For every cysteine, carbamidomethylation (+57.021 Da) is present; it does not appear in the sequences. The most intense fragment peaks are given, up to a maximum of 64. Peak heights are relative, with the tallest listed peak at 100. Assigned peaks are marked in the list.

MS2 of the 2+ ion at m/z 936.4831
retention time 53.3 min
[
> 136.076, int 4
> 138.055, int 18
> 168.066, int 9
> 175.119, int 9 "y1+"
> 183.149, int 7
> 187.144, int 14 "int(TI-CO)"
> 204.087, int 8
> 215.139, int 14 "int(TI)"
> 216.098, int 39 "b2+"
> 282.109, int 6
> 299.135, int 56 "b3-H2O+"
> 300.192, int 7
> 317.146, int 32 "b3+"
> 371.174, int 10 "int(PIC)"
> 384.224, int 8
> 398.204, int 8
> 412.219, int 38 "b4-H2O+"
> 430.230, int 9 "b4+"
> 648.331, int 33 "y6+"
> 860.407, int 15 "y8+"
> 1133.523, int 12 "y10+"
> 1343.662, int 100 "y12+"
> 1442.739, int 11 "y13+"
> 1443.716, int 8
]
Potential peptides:
#1 SQTIVPICLPDSGLSER, secure, 99%
Mass error: +3.1 ppm
Cleavages seen: 8 of 16
From protein: Vitamin K-dependent protein C (PROC, Q28380)
Protein positions: 39-55
Species: Equus caballus
Observed mass: 1870.952 Da
Cleavage: one end was not made by the enzyme

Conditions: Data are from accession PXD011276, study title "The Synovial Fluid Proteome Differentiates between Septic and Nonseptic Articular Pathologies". Taxon: Equus caballus. Experimental condition: material: synovial fluid; health: osteochondrosis; extract: ProteoMiner low-abundance protein enrichment, on-bead tryptic digest. Digestion of the proteins employed trypsin. Instrument used: Q Exactive.